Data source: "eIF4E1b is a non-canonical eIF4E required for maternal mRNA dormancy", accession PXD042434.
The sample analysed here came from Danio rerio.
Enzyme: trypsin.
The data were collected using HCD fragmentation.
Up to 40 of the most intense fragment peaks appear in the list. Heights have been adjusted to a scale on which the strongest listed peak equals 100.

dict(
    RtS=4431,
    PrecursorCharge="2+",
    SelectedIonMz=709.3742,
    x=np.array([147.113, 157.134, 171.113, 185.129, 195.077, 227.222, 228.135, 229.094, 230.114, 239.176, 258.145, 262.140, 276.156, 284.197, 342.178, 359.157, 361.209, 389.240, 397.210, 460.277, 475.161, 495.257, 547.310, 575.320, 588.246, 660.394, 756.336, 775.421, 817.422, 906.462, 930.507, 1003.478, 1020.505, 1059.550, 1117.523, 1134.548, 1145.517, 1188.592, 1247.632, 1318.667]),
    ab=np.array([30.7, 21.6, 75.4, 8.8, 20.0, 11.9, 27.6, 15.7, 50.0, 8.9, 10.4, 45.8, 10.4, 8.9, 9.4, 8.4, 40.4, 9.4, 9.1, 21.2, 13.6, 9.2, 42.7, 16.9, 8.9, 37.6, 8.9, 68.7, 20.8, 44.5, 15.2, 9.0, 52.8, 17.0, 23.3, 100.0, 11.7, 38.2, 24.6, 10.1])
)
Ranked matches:
1. VAINNMDLSVVDK - 99%
Modifications: none
Elemental formula: C60H104N16O21S
Monoisotopic mass: 1416.7283 Da
Error: +3.9 ppm
Explained intensity: 73%
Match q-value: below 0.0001
Source protein: Dolichyl-diphosphooligosaccharide--protein glycosyltransferase subunit 2 isoform X1 (rpn2, A0AC58GPH3)
Organism: Danio rerio
Observed mass: 1416.734 Da
Annotated peaks:
147.113,y1
157.134,internal-AI-CO
171.113,b2
185.129,internal-AI
228.135,internal-IN
229.094,internal-NN
262.140,y2
284.197,b3
342.178,internal-INN
361.209,y3
460.277,y4
475.161,internal-NNMD
495.257,b5-NH3
547.310,y5
660.394,y6
775.421,y7
906.462,y8
1003.478,y9-NH3
1020.505,y9
1117.523,y10-NH3
1134.548,y10
1247.632,y11
1318.667,y12
Another precursor seems to contribute: TQEELNQWLEK, charge 2, m/z 709.35; its peaks: b2 230.114, y2 276.156, b3 359.157, y3 389.240, y4 575.320, y6 817.422, y7 930.507, y8 1059.550, y9 1188.592